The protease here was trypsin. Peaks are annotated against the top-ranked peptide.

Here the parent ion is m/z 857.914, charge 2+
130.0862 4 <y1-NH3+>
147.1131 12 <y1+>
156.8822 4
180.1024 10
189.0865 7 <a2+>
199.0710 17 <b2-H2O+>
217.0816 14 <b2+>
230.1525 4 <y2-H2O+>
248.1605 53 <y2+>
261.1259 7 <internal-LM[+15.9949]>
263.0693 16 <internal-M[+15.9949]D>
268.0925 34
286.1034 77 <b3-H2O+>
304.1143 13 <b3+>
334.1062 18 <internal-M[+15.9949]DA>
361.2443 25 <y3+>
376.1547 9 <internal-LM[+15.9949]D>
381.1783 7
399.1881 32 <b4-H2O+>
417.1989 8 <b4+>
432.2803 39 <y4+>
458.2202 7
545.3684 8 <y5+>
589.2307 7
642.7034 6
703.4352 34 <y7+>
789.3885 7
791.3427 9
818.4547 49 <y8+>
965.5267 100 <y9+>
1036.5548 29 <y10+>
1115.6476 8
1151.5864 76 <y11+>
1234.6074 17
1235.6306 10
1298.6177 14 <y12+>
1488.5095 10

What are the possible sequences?
DTSLM[+15.9949]DAFDSALAITK
How sure: 0.99

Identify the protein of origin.
Uncharacterized protein (ACA1_131600, L8GMG8), residues 78 to 93 (shared; other genes: 1).